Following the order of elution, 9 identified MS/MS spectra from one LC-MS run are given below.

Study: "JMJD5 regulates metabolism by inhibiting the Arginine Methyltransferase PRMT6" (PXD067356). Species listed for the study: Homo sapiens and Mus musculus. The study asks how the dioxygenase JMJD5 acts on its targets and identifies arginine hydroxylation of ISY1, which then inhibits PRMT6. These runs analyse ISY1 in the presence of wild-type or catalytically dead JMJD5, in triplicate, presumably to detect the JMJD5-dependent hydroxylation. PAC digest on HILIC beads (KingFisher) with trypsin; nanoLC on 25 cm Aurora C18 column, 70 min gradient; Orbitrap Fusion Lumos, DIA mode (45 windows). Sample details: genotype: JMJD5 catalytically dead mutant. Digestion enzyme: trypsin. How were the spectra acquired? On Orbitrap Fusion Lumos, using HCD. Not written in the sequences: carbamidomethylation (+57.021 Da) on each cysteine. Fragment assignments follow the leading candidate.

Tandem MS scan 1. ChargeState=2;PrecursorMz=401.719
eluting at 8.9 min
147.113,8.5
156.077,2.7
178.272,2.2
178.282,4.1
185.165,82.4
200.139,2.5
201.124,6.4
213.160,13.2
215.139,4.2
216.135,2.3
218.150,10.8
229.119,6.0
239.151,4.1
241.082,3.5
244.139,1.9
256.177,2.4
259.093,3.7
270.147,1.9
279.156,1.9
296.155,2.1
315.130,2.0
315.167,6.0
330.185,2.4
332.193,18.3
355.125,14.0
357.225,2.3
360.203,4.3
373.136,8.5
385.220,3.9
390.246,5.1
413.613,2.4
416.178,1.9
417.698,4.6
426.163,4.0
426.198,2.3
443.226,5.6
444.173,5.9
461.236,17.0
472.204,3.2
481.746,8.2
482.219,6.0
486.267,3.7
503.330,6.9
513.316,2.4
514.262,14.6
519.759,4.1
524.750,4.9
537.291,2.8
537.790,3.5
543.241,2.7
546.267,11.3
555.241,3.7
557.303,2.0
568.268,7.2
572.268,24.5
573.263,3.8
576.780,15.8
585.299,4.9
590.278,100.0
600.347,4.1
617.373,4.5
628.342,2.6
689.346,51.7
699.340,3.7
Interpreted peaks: 147.113: y1, 185.165: a2, 200.139: y2-H2O, 201.124: y2-NH3, 213.160: b2, 218.150: y2, 229.119: internal VE, 241.082: internal EE-H2O, 259.093: internal EE, 315.130: internal ENA, 315.167: y3-NH3, 332.193: y3, 355.125: internal EEN-H2O, 373.136: internal EEN, 443.226: y4-H2O, 444.173: internal EENA, 461.236: y4, 472.204: internal VEEN, 568.268: b5-NH3, 572.268: y5-H2O, 590.278: y5, 689.346: y6
Best match: LVEENAK [0.99]

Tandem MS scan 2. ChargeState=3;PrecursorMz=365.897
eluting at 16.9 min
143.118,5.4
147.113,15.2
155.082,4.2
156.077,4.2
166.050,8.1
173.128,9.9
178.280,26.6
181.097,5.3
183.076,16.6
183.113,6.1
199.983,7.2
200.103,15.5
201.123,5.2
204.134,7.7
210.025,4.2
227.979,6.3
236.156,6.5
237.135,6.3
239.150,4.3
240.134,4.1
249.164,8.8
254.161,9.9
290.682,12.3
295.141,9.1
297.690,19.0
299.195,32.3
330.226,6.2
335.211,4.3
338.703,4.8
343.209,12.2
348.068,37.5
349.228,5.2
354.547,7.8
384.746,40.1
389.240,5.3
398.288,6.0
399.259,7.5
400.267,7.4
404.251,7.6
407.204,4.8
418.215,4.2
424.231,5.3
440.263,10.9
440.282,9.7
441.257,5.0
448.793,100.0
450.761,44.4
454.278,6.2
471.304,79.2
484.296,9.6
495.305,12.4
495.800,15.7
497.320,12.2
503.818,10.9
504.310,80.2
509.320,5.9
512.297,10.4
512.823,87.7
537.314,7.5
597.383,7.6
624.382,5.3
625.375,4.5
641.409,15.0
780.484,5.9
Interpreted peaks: 147.113: y1, 183.076: b2-NH3, 200.103: b2, 201.123: y2-NH3, 236.156: y4²⁺, 254.161: internal PR, 399.259: y7²⁺, 440.282: y8-NH3²⁺, 441.257: internal QVRG, 448.793: y8²⁺, 454.278: y4-NH3, 471.304: y4, 484.296: a5, 504.310: y9-NH3²⁺, 512.297: b5, 512.823: y9²⁺, 597.383: a6, 624.382: y6-NH3, 625.375: b6, 641.409: y6, 780.484: y7-NH3
Best match: AQVRGLPRAK [0.99]

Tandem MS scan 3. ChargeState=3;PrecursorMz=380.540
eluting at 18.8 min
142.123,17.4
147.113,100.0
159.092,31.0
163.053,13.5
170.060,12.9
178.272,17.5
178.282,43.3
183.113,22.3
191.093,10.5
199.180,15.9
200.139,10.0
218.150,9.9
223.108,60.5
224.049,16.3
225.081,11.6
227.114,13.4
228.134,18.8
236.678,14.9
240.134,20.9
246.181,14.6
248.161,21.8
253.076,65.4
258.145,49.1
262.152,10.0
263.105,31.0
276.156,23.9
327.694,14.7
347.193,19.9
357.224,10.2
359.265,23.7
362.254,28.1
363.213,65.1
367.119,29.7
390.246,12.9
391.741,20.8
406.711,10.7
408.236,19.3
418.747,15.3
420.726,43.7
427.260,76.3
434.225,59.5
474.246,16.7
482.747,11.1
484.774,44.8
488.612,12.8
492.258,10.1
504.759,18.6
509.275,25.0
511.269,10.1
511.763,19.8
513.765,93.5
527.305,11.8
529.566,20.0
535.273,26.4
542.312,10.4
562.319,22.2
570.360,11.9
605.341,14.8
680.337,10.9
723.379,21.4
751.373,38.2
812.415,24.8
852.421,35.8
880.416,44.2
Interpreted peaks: 147.113: y1, 183.113: b2-H2O, 258.145: y2-H2O, 276.156: y2, 347.193: y3, 357.224: b3, 434.225: y4, 492.258: internal SRFT, 504.759: y9-H2O²⁺, 513.765: y9²⁺, 535.273: y5, 605.341: b5
Best match: LSRFTTSAEK [0.99]

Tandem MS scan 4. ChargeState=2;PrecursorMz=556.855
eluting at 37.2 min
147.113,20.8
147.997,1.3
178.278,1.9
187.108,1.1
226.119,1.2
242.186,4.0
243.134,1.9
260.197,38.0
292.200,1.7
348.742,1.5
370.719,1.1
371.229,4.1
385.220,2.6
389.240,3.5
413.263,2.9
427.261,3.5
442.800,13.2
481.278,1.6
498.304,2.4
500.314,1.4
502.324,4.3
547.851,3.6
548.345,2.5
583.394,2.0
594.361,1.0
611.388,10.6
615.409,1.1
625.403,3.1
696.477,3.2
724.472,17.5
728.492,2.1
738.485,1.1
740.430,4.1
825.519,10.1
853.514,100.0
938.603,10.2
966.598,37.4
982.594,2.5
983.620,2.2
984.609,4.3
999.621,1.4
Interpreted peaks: 147.113: y1, 242.186: y2-H2O, 243.134: internal LE, 260.197: y2, 371.229: y3-H2O, 385.220: b3, 389.240: y3, 427.261: b7²⁺, 442.800: y7²⁺, 481.278: b4-NH3, 498.304: b4, 500.314: y8²⁺, 502.324: y4, 547.851: prec-H2O²⁺, 548.345: prec-NH3²⁺, 583.394: a5, 594.361: b5-NH3, 611.388: b5, 615.409: y5, 696.477: a6, 724.472: b6, 728.492: y6, 825.519: a7, 853.514: b7, 938.603: a8, 966.598: b8, 982.594: y8-NH3, 999.621: y8
Best match: IDRLILELK [0.99]

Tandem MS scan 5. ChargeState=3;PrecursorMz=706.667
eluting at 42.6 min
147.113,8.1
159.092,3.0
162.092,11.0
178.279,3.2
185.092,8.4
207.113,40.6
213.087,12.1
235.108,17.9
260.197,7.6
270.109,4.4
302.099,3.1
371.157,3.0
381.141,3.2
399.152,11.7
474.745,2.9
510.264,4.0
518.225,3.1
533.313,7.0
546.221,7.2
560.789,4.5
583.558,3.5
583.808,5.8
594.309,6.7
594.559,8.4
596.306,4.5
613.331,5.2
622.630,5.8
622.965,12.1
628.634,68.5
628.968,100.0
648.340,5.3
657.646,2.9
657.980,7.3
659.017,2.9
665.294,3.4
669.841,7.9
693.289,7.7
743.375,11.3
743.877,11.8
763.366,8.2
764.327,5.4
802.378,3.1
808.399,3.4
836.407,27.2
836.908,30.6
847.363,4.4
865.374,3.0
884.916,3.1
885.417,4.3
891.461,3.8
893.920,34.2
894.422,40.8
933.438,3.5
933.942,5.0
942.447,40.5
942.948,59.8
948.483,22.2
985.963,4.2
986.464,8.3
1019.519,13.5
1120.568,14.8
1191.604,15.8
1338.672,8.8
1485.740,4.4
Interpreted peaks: 147.113: y1, 185.092: internal SP, 207.113: a2, 213.087: internal PD, 235.108: b2, 260.197: y2, 270.109: internal PDG, 302.099: internal DGE, 399.152: internal PDGE, 474.745: y8²⁺, 510.264: y9²⁺, 533.313: y4, 546.221: internal PDGEF, 560.789: y10²⁺, 596.306: y11²⁺, 628.634: y17³⁺, 628.968: y17³⁺ iso1, 648.340: y5, 657.646: y18³⁺, 669.841: y12²⁺, 693.289: internal PDGEFF, 743.375: y13²⁺, 743.877: y13²⁺ iso1, 763.366: y6, 836.407: y15²⁺, 836.908: y15²⁺ iso1, 884.916: y16-H2O²⁺, 885.417: y16-H2O²⁺ iso1, 891.461: y7, 893.920: y16²⁺, 894.422: y16²⁺ iso1, 933.438: y17-H2O²⁺, 933.942: y17-NH3²⁺, 942.447: y17²⁺, 942.948: y17²⁺ iso1, 948.483: y8, 985.963: y18²⁺, 986.464: y18²⁺ iso1, 1019.519: y9, 1120.568: y10, 1191.604: y11, 1338.672: y12, 1485.740: y13
Best match: FSPDGEFFATAGKDDCLLK [0.99]

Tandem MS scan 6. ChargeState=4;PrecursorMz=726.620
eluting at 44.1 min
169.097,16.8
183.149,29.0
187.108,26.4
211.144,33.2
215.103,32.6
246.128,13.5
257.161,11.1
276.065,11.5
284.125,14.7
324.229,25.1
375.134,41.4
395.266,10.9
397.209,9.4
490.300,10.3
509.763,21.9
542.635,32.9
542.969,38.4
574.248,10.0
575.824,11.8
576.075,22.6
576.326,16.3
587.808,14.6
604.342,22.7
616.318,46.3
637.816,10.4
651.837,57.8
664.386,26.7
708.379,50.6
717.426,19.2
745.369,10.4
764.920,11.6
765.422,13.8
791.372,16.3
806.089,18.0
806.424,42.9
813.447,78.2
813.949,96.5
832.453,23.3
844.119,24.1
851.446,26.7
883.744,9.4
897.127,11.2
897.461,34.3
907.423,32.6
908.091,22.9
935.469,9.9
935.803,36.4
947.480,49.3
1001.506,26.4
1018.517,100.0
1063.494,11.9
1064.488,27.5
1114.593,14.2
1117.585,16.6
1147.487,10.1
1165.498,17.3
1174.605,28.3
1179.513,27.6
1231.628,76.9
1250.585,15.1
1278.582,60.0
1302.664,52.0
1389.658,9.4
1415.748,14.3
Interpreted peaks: 183.149: internal LP-CO, 187.108: a2, 211.144: internal LP, 215.103: b2, 276.065: internal DC, 324.229: internal LPL, 375.134: b3, 395.266: internal PLLA, 490.300: y4, 509.763: y9²⁺, 542.635: y16³⁺, 542.969: y16³⁺ iso1, 574.248: b10-H2O²⁺, 587.808: y11²⁺, 604.342: y5, 616.318: y12²⁺, 651.837: y13²⁺, 708.379: y14²⁺, 717.426: y6, 764.920: y15²⁺, 765.422: y15²⁺ iso1, 806.089: y23³⁺, 806.424: y23³⁺ iso1, 813.447: y16²⁺, 813.949: y16²⁺ iso1, 832.453: y7, 897.127: y25³⁺, 897.461: y25³⁺ iso1, 935.469: y26³⁺, 947.480: y8, 1018.517: y9, 1117.585: y10, 1147.487: b10-H2O, 1165.498: b10, 1174.605: y11, 1231.628: y12, 1250.585: a11, 1278.582: b11, 1302.664: y13, 1415.748: y14
Best match: VDCLSSERMSLPLLAGGVADDINTNKK [0.99]

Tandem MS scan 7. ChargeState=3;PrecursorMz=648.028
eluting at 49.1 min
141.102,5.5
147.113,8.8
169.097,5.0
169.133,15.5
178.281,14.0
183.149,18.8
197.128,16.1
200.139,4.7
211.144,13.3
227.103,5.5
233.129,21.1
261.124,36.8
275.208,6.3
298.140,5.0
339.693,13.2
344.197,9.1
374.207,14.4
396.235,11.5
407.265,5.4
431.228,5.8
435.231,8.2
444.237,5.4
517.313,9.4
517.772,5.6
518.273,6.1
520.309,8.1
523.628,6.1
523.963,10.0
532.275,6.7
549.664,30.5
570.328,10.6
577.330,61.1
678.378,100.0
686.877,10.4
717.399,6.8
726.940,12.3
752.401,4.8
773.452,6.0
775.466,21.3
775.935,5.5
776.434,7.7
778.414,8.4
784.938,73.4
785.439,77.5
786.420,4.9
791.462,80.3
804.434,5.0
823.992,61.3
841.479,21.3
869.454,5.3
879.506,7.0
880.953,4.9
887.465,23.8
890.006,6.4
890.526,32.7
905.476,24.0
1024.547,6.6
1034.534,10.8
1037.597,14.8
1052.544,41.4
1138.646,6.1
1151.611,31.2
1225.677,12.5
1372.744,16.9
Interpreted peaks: 147.113: y1, 169.133: internal PV-CO, 183.149: internal PL-CO, 197.128: internal PV, 200.139: internal AK, 211.144: internal PL, 233.129: a2, 261.124: b2, 275.208: y2, 339.693: y7²⁺, 344.197: internal PVF, 374.207: b3, 396.235: y8²⁺, 407.265: internal PLPV, 431.228: internal PVFS, 520.309: y5, 523.628: y15³⁺, 523.963: y15³⁺ iso1, 532.275: internal PVFST, 570.328: b5, 577.330: y6, 678.378: y7, 686.877: y13²⁺, 717.399: b6, 773.452: y8-H2O, 775.935: y15-H2O²⁺, 776.434: a7, 784.938: y15²⁺, 785.439: y15²⁺ iso1, 786.420: b7-H2O, 791.462: y8, 804.434: b7, 841.479: y16²⁺, 887.465: b8-H2O, 890.006: y17²⁺, 890.526: y9, 905.476: b8, 1024.547: a9, 1034.534: b9-H2O, 1037.597: y10, 1052.544: b9, 1138.646: y11, 1151.611: b10, 1225.677: y12, 1372.744: y13
Best match: YPLPVFSTFVLTGSSAKK [0.99]

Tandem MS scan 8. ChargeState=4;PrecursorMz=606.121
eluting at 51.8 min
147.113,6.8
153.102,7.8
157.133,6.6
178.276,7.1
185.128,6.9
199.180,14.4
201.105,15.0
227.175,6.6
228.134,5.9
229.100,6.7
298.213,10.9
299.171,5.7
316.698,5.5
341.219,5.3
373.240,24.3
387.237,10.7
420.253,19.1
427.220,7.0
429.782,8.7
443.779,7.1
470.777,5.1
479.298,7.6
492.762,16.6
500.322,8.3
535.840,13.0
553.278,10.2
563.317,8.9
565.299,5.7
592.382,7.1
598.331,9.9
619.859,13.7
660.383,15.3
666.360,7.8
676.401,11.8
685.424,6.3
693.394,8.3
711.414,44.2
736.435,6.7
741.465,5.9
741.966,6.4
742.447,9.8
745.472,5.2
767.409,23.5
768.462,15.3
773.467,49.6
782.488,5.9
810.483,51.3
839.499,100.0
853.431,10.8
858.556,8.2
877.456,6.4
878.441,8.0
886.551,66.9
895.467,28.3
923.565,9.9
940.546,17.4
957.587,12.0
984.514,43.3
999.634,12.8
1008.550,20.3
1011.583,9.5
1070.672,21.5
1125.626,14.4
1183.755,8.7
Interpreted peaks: 147.113: y1, 157.133: internal IA-CO, 185.128: internal IA, 199.180: a2, 227.175: b2, 228.134: internal LN, 298.213: internal IIA, 299.171: internal LNA, 341.219: b3, 387.237: b6²⁺, 420.253: y8²⁺, 443.779: b7²⁺, 470.777: y9²⁺, 500.322: b8²⁺, 535.840: b9²⁺, 563.317: y11²⁺, 565.299: internal PGPDVV, 592.382: b10²⁺, 619.859: y12²⁺, 660.383: b5, 676.401: y13²⁺, 685.424: y6, 741.465: b13²⁺, 741.966: b13²⁺ iso1, 742.447: y7, 745.472: a6, 768.462: y15²⁺, 773.467: b6, 839.499: y8, 858.556: a7, 886.551: b7, 940.546: y9, 999.634: b8, 1011.583: y10, 1070.672: b9, 1125.626: y11, 1183.755: b10
Best match: LLNRYLIIALLNATPGPDVVKK [0.99]
Looks chimeric with: EVRAAALVLQTIWGYK [z=3] - 553.278: y4, 598.331: b6, 666.360: y5, 711.414: b7, 767.409: y6, 810.483: b8, 895.467: y7, 923.565: b9, 1008.550: y8

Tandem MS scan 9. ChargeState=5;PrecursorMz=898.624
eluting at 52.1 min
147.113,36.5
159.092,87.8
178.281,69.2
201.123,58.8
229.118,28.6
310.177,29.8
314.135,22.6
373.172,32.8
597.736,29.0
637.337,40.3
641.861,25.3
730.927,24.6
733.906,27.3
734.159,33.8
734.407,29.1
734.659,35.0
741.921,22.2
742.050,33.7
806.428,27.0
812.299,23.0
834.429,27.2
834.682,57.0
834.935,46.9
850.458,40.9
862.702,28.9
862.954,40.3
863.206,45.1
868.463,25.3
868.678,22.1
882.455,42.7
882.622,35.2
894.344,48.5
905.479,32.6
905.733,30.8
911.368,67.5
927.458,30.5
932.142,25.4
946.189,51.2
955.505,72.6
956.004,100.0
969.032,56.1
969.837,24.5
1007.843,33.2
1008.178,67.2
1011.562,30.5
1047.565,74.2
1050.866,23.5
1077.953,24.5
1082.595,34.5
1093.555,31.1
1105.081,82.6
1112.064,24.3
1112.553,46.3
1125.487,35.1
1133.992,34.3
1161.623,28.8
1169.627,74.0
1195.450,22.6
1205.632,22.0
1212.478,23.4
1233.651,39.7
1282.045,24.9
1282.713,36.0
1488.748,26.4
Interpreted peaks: 147.113: y1, 159.092: immonium W, 314.135: internal PTD, 597.736: b9-H2O²⁺, 637.337: y17³⁺, 641.861: y11²⁺, 741.921: y13²⁺, 812.299: b6, 894.344: b7-NH3, 911.368: b7, 955.505: y17²⁺, 956.004: y17²⁺ iso1, 1007.843: y27³⁺, 1008.178: y27³⁺ iso1, 1011.562: y8, 1082.595: y9, 1112.064: y20²⁺, 1125.487: b18-NH3²⁺, 1133.992: b18²⁺, 1169.627: y10, 1195.450: b9-NH3, 1212.478: b9, 1282.045: b21-NH3²⁺, 1282.713: y11
Best match: QEEHQCVWDQQDLADRDIPTDPNSESLISAHDILSWIK [0.90]